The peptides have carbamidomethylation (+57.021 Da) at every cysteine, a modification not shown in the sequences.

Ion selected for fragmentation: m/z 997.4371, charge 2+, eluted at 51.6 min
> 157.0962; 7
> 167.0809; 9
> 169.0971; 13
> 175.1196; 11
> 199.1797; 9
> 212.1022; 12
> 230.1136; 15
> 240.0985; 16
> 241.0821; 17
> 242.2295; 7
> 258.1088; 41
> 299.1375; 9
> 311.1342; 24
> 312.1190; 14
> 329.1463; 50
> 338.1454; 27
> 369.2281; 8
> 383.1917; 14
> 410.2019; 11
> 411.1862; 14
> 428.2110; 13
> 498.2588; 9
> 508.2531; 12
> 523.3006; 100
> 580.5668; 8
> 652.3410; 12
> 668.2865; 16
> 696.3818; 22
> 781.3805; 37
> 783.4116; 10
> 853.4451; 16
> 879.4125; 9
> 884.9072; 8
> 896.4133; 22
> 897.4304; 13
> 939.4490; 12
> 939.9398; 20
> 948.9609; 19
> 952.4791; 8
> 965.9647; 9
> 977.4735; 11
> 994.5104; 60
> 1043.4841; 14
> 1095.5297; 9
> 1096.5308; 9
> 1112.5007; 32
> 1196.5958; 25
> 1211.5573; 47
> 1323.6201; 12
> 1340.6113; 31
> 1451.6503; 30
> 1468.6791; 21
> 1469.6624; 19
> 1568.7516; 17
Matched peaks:
175.1196	y1
369.2281	y3
523.3006	y5
652.3410	y6
781.3805	y7
896.4133	y8
1043.4841	y9
258.1088	b2
329.1463	b3
428.2110	b4
1112.5007	y10-H3PO4
1340.6113	y12-H3PO4
1468.6791	y13-H3PO4
240.0985	b2-H2O
241.0821	b2-NH3
311.1342	b3-H2O
312.1190	b3-NH3
410.2019	b4-H2O
411.1862	b4-NH3
668.2865	b6-NH3
230.1136	a2
First choice: QEAVQEVS[Phospho]FDEEPGPPR
ID confidence: secure, 99%
Mods: phosphorylation on S8 | Share of listed intensity explained: 50% | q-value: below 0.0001 | Protein: Microtubule-associated serine/threonine-protein kinase 3 (Mast3, Q3U214) | Species: Mus musculus

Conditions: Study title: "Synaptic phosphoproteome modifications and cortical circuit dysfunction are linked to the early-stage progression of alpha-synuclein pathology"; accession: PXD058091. The sample analysed here came from Mus musculus. Experimental condition: strain: C57; material: sensorimotor cortex homogenate; treatment: monomeric alpha-synuclein (control); time: 3 months post-injection; extract: phosphopeptide enrichment (PolyMAC). Proteolysis: trypsin. Precursors were fragmented using HCD; instrument: Orbitrap Fusion Lumos.